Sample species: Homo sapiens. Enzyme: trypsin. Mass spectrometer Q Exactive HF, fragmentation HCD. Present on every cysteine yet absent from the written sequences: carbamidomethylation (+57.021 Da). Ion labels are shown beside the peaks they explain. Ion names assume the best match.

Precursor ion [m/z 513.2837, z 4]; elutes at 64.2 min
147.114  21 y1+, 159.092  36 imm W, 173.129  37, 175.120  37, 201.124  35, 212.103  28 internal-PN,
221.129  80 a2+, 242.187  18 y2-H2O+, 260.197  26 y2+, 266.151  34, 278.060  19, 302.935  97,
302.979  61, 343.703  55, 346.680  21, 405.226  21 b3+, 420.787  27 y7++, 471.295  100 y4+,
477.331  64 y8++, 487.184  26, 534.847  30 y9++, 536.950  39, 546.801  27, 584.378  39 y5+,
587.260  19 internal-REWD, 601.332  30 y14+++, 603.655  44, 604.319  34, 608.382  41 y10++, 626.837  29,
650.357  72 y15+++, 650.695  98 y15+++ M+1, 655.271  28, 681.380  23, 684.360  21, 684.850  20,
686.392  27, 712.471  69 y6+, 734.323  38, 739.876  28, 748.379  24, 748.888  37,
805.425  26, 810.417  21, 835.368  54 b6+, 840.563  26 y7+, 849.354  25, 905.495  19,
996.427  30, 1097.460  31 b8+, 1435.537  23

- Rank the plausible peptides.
  TFREWDFDLKKLPNIK (0.99)